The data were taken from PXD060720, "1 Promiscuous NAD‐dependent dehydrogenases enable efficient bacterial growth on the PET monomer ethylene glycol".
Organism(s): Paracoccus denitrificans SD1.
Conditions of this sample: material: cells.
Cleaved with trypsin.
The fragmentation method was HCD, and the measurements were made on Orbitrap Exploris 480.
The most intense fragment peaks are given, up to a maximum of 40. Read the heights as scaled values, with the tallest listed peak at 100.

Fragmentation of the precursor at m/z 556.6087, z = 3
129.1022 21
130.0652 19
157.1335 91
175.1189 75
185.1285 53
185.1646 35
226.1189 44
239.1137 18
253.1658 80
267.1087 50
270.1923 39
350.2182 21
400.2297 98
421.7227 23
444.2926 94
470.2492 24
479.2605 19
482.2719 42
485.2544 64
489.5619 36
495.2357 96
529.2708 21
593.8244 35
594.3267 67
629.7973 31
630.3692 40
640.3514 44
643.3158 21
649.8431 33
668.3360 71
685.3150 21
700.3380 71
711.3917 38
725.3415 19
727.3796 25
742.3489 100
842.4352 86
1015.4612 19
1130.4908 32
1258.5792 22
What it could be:
1. LAPQKDWEGNEPQR | firm, 99%
Molecular formula: C72H110N22O24; Error: -1.2 ppm; Intensity explained: 41%; Bonds covered: 9 of 13; Taxon: Paracoccus denitrificans; Order not shown by the fragments: L1-A2, P3-Q4, W7-E8, P12-Q13
Peaks accounted for: 157.1335 is a2 | 175.1189 is y1 | 185.1285 is b2 | 400.2297 is y3 | 495.2357 is y12^3 | 529.2708 is y4 | 629.7973 is y10^2 | 643.3158 is y5 | 685.3150 is y11-NH3^2 | 700.3380 is y6 | 742.3489 is y12^2 | 1015.4612 is y8 | 1130.4908 is y9 | 1258.5792 is y10
Probable co-eluting peptide: LVHEPLAGHAGIGHTR, 3+, precursor 555.64. Ions: 350.2182 is b3 | 470.2492 is y4 | 479.2605 is b4 | 640.3514 is y6 | 711.3917 is y7